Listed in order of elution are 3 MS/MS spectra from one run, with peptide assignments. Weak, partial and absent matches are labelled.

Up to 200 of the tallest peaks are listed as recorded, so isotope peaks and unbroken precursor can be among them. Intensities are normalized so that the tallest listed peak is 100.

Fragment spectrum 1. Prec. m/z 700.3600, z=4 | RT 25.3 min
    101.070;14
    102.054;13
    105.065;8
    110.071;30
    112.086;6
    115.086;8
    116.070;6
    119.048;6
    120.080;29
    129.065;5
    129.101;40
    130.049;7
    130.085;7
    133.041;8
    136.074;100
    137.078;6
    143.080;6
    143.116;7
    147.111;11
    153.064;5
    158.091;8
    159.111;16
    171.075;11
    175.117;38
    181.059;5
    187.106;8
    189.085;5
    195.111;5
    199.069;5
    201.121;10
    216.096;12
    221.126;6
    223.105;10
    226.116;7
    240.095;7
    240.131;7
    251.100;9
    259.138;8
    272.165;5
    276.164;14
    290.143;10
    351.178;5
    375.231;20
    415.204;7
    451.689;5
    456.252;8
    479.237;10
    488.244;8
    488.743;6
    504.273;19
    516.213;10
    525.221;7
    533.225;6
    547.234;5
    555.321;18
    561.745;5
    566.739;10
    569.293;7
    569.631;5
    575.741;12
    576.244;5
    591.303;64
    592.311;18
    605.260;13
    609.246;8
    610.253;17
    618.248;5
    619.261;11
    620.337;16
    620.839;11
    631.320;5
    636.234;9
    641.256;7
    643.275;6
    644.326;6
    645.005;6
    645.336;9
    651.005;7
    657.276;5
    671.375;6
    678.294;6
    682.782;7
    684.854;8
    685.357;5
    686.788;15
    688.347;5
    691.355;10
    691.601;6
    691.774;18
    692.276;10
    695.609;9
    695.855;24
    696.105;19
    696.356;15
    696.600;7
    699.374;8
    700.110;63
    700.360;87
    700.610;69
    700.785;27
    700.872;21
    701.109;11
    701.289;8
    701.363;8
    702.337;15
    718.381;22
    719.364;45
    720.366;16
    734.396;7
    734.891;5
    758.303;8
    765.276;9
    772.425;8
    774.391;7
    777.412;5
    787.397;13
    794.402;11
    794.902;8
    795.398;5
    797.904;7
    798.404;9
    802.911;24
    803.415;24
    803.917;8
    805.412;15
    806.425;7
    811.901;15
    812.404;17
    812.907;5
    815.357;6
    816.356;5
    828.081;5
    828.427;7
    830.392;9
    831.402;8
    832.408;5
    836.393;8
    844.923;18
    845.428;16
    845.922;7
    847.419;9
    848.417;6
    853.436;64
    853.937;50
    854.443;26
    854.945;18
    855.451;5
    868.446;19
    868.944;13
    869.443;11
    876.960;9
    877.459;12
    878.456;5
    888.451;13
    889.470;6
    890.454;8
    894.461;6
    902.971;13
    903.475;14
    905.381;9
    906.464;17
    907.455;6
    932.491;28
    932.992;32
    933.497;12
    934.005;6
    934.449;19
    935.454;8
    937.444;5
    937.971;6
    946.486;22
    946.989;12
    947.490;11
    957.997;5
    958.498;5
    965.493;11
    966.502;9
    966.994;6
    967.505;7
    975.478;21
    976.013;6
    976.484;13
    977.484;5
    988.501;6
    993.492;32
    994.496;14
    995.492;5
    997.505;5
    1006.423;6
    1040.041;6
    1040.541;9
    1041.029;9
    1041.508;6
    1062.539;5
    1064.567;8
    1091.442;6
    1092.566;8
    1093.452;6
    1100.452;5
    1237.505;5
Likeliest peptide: (carb)-SGLRVYSTSVTGSREIKSQQSEVTR
How sure: 0.90
Monoisotopic mass: 2797.4318 Da; Explained intensity: 48%
Peak assignments: 175.117 (y(1) +R), 276.164 (y(2) +T), 375.231 (y(3) +V), 504.273 (y(4) +E), 591.303 (y(5) +S), 719.364 (y(6) +Q), 847.419 (y(7) +Q), 934.449 (y(8) +S), 1062.539 (y(9) +K), 802.911 (y(14)²⁺), 853.436 (y(15)²⁺ +T), 569.293 (y(15)³⁺), 902.971 (y(16)²⁺ +V), 946.486 (y(17)²⁺ +S), 631.320 (y(17)³⁺), 907.455 (b(8)), 812.404 (b(15)²⁺), 1040.541 (b(19)²⁺), 158.091 (y(1)-NH3), 259.138 (y(2)-NH3), 702.337 (y(6)-NH3), 351.178 (y(6)-H2O²⁺), 830.392 (y(7)-NH3), 415.204 (y(7)-H2O²⁺), 644.326 (y(11)-NH3²⁺), 794.402 (y(14)-NH3²⁺), 844.923 (y(15)-NH3²⁺), 894.461 (y(16)-NH3²⁺), 937.971 (y(17)-NH3²⁺), 988.501 (y(18)-NH3²⁺), 695.855 (precursor-H2O⁴⁺), 696.105 (precursor-NH3⁴⁺), 700.360 (precursor⁴⁺), 159.111 (SV-CO internal), 171.075 (ST-H2O internal), 187.106 (SV internal), 189.085 (ST internal), 201.121 (VT internal), 216.096 (SQ internal), 223.105 (YS-CO internal), 251.100 (YS internal), 101.070 (imm(Q)), 102.054 (imm(E)), 112.086 (imm(R-NH3)), 136.074 (imm(Y)), 137.078 (imm(Y)+i), 569.631 (y(15)³⁺+i), 592.311 (y(5)+i), 696.356 (precursor-NH3⁴⁺+i), 696.600 (precursor-NH3⁴⁺+2i), 700.610 (precursor⁴⁺+i), 720.366 (y(6)+i), 794.902 (y(14)-NH3²⁺+i), 795.398 (y(14)-NH3²⁺+2i), 803.415 (y(14)²⁺+i), 803.917 (y(14)²⁺+2i), 812.907 (b(15)²⁺+i), 831.402 (y(7)-NH3+i), 832.408 (y(7)-NH3+2i), 845.428 (y(15)-NH3²⁺+i), 848.417 (y(7)+i), 853.937 (y(15)²⁺+i), 854.443 (y(15)²⁺+2i), 854.945 (y(15)²⁺+3i), 903.475 (y(16)²⁺+i), 935.454 (y(8)+i), 946.989 (y(17)²⁺+i), 947.490 (y(17)²⁺+2i)

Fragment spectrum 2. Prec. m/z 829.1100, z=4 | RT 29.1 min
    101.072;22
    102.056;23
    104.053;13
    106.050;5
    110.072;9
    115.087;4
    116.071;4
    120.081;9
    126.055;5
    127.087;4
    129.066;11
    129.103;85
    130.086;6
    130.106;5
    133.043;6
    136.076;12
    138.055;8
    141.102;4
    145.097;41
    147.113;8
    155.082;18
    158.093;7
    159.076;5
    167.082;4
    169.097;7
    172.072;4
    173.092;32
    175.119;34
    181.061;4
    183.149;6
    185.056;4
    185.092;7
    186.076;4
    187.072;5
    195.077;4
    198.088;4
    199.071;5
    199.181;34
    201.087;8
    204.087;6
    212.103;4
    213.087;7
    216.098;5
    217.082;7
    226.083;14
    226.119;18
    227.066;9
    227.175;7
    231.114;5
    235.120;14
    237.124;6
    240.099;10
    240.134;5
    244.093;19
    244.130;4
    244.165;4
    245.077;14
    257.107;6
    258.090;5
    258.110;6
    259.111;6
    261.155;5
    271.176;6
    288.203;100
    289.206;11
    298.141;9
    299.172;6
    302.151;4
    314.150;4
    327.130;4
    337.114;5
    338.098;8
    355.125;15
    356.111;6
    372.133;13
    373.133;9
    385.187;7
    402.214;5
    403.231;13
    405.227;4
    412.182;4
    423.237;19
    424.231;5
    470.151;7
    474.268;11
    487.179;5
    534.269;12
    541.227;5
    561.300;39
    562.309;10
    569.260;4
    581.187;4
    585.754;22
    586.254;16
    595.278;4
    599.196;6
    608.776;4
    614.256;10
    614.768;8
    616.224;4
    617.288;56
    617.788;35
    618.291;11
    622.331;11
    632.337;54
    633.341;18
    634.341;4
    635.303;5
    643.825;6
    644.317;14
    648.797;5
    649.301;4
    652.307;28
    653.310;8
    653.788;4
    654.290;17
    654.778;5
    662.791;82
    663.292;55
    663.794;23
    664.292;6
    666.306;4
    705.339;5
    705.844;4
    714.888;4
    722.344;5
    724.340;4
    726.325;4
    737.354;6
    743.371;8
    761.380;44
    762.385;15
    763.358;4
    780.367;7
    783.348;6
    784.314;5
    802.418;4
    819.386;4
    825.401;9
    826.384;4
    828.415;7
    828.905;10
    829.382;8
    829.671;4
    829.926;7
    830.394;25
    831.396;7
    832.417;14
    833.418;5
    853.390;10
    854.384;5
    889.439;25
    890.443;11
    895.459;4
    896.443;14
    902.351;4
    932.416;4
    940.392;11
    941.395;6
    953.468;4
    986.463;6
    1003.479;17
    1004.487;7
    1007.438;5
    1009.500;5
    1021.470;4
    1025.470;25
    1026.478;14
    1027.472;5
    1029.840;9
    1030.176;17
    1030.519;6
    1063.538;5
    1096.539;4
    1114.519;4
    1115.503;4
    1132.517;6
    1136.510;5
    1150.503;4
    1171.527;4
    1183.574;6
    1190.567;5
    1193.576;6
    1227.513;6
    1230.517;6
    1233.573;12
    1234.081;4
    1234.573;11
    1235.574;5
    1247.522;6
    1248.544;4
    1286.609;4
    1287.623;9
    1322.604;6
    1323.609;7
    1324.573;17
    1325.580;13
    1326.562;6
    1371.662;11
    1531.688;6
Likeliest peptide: TAMSTPHVAEPAENEQDEQDENGAEASADLR via the M+1 peak
How sure: 0.80
Alternative assignments: TAMSTPHVAEPAENEQDEQ(deam)DENGAEASADLR (0.05); TAMSTPHVAEPAENEQ(deam)DEQDENGAEASADLR (0.05)
Peak assignments, assuming the first: 175.119 (y(1) +R), 288.203 (y(2) +L), 403.231 (y(3) +D), 474.268 (y(4) +A), 561.300 (y(5) +S), 632.337 (y(6) +A), 761.380 (y(7) +E), 832.417 (y(8) +A), 889.439 (y(9) +G), 1003.479 (y(10) +N), 1132.517 (y(11) +E), 173.092 (b(2) +TA), 726.325 (b(7)), 825.401 (b(8) +V), 1025.470 (b(10) +AE), 1193.576 (b(12) +PA), 1322.604 (b(13) +E), 783.348 (b(15)²⁺ +NE), 158.093 (y(1)-NH3), 271.176 (y(2)-NH3), 743.371 (y(7)-H2O), 986.463 (y(10)-NH3), 1114.519 (y(11)-H2O), 1115.503 (y(11)-NH3), 1230.517 (y(12)-NH3), 155.082 (b(2)-H2O), 145.097 (a(2)), 240.099 (GAE-H2O internal), 258.110 (GAE internal), 298.141 (AEP internal), 355.125 (ENE-H2O internal), 373.133 (ENE internal), 405.227 (PHVA internal), 412.182 (PAEN internal), 487.179 (NEQD internal), 534.269 (PHVAE internal), 541.227 (PAENE internal), 101.072 (imm(Q)), 102.056 (imm(E)), 104.053 (imm(M)), 110.072 (imm(H)), 289.206 (y(2)+i), 562.309 (y(5)+i), 633.341 (y(6)+i), 634.341 (y(6)+2i), 762.385 (y(7)+i), 833.418 (y(8)+i), 890.443 (y(9)+i), 1004.487 (y(10)+i), 1026.478 (b(10)+i), 1323.609 (b(13)+i)

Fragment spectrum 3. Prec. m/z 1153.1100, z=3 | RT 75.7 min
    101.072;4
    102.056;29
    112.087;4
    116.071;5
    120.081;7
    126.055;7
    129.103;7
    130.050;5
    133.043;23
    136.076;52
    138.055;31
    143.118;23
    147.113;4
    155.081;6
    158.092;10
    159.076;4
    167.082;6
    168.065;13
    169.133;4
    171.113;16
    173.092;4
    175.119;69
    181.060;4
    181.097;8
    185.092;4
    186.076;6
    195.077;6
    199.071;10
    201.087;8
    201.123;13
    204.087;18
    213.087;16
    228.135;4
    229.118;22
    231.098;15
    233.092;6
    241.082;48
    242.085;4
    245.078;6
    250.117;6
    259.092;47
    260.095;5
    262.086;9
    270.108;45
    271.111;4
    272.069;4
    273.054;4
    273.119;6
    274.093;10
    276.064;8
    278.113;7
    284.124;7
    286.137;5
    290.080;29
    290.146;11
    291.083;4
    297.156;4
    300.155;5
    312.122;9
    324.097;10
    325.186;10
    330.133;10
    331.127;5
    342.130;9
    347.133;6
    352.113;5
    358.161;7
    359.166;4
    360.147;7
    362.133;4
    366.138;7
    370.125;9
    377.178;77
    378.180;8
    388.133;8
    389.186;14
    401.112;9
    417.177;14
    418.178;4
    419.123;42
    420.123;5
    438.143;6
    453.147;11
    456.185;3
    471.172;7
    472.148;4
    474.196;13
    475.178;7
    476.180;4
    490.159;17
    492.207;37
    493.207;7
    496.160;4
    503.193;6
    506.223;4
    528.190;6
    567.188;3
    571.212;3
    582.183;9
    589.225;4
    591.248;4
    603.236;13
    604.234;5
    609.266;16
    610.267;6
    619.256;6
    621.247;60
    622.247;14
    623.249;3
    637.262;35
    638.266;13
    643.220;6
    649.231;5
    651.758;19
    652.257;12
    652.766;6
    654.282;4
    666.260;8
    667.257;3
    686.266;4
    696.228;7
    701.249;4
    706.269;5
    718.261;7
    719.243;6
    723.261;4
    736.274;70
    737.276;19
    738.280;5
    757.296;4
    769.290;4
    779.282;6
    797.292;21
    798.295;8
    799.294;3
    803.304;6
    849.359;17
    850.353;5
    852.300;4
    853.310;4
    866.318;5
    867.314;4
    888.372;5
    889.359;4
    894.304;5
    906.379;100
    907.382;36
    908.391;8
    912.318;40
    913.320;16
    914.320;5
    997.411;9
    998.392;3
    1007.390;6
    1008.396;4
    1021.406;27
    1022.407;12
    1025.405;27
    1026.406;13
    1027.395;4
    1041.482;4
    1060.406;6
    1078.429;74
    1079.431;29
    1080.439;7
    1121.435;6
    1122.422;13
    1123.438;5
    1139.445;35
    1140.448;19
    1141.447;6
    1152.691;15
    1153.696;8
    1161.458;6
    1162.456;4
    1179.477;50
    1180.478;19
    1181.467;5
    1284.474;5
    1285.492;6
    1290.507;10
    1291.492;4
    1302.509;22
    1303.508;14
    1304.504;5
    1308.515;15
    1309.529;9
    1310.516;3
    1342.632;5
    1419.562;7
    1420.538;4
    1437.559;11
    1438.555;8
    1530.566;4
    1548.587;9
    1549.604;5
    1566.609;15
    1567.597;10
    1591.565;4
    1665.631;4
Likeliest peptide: PGDFGYC(cam)DLNYC(cam)EEAVEEETGDGLDEDSDR via the M+1 peak
How sure: 0.90
Monoisotopic mass: 3455.3202 Da; Explained intensity: 80%
Peak assignments: 175.119 (y(1) +R), 290.146 (y(2) +D), 377.178 (y(3) +S), 492.207 (y(4) +D), 621.247 (y(5) +E), 736.274 (y(6) +D), 849.359 (y(7) +L), 906.379 (y(8) +G), 1021.406 (y(9) +D), 1078.429 (y(10) +G), 1179.477 (y(11) +T), 1308.515 (y(12) +E), 1437.559 (y(13) +E), 1566.609 (y(14) +E), 155.081 (b(2) +PG), 270.108 (b(3) +D), 417.177 (b(4) +F), 474.196 (b(5) +G), 637.262 (b(6) +Y), 797.292 (b(7) +C(cam)), 912.318 (b(8) +D), 1025.405 (b(9) +L), 1139.445 (b(10) +N), 1302.509 (b(11) +Y), 158.092 (y(1)-NH3), 273.119 (y(2)-NH3), 359.166 (y(3)-H2O), 360.147 (y(3)-NH3), 475.178 (y(4)-NH3), 603.236 (y(5)-H2O), 718.261 (y(6)-H2O), 719.243 (y(6)-NH3), 888.372 (y(8)-H2O), 889.359 (y(8)-NH3), 1161.458 (y(11)-H2O), 1290.507 (y(12)-H2O), 1291.492 (y(12)-NH3), 1419.562 (y(13)-H2O), 1420.538 (y(13)-NH3), 1548.587 (y(14)-H2O), 456.185 (b(5)-H2O), 619.256 (b(6)-H2O), 779.282 (b(7)-H2O), 894.304 (b(8)-H2O), 1007.390 (b(9)-H2O), 1121.435 (b(10)-H2O), 1122.422 (b(10)-NH3), 1285.492 (b(11)-NH3), 609.266 (a(6)), 997.411 (a(9)), 143.118 (AV-CO internal), 159.076 (TG internal), 171.113 (AV internal), 173.092 (EA-CO internal), 201.087 (EA internal), 201.123 (DL-CO internal), 213.087 (ET-H2O internal), 228.135 (LN internal), 229.118 (DL internal), 231.098 (ET internal), 241.082 (EE-H2O internal), 245.078 (DE internal), 250.117 (NY-CO internal), 259.092 (EE internal), 262.086 (C(cam)E-CO internal), 272.069 (C(cam)E-H2O internal), 276.064 (C(cam)D internal), 278.113 (NY internal), 286.137 (DGL internal), 290.080 (C(cam)E internal), 300.155 (EAV internal), 331.127 (TGDG internal), 358.161 (VEE internal), 370.125 (EEE-H2O internal), 388.133 (EEE internal), 401.112 (C(cam)EE-H2O internal), 419.123 (C(cam)EE internal), 438.143 (NYC(cam) internal), 453.147 (YC(cam)E internal), 490.159 (C(cam)EEA internal), 503.193 (C(cam)DLN internal), 506.223 (DLNY internal), 528.190 (FGYC(cam) internal), 567.188 (NYC(cam)E internal), 582.183 (YC(cam)EE internal), 102.056 (imm(E)), 112.087 (imm(R-NH3)), 120.081 (imm(F)), 133.043 (imm(C(cam))), 136.076 (imm(Y)), 242.085 (EE-H2O internal+i), 260.095 (EE internal+i), 271.111 (b(3)+i), 291.083 (C(cam)E internal+i), 378.180 (y(3)+i), 418.178 (b(4)+i), 420.123 (C(cam)EE internal+i), 476.180 (y(4)-NH3+i), 493.207 (y(4)+i), 604.234 (y(5)-H2O+i), 610.267 (a(6)+i), 622.247 (y(5)+i), 623.249 (y(5)+2i), 638.266 (b(6)+i), 737.276 (y(6)+i), 738.280 (y(6)+2i), 798.295 (b(7)+i), 799.294 (b(7)+2i), 907.382 (y(8)+i), 908.391 (y(8)+2i), 913.320 (b(8)+i), 914.320 (b(8)+2i), 1008.396 (b(9)-H2O+i), 1022.407 (y(9)+i), 1026.406 (b(9)+i), 1079.431 (y(10)+i), 1080.439 (y(10)+2i), 1140.448 (b(10)+i), 1141.447 (b(10)+2i), 1162.456 (y(11)-H2O+i), 1180.478 (y(11)+i), 1303.508 (b(11)+i), 1304.504 (b(11)+2i), 1309.529 (y(12)+i), 1438.555 (y(13)+i), 1549.604 (y(14)-H2O+i)

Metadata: The sample was sourced from Homo sapiens. Digestion protease: trypsin. The method of fragmentation was HCD.